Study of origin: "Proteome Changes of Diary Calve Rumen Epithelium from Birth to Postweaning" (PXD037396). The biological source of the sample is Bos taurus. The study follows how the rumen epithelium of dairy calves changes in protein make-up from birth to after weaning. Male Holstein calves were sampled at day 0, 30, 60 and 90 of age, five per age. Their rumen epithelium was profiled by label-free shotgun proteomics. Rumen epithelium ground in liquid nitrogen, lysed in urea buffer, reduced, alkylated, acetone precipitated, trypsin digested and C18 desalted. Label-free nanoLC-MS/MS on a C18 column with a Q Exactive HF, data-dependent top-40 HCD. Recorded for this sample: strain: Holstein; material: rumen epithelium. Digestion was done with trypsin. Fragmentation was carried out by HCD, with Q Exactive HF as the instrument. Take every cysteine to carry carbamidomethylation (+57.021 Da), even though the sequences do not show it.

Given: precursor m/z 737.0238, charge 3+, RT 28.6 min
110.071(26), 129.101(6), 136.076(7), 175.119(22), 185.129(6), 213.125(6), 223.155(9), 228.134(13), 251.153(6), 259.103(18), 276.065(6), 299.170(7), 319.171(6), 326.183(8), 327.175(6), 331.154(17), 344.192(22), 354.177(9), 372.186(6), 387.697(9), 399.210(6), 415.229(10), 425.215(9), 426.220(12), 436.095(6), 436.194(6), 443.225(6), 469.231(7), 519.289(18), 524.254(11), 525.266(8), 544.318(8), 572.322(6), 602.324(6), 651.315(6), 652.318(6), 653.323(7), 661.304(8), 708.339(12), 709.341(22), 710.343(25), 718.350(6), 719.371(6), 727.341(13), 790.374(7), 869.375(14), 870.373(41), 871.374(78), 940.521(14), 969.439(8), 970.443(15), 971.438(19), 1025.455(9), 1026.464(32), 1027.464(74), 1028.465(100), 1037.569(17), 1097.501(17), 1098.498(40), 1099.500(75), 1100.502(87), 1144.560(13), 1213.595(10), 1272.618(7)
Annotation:
- Imm-H, 110.071
- Imm-Y, 136.076
- y1, 175.119
- a2, 223.155
- b2, 251.153
- b6++, 331.154
- b7++, 387.697
- b8++, 469.231
- b5, 524.254
- y5, 544.318
- b6, 661.304
- y12-H2O++, 709.341
- y12++, 718.350
- y17-NH3++, 971.438
- y10, 1144.560
- y11, 1272.618
Peptide: HIDSAHLYQN(deam)EEQVGQAIR
P(correct): 70%
Also possible: HIDSAHLYQNEEQ(deam)VGQAIR (prob. 5%)
Same sequence; the site is what is uncertain.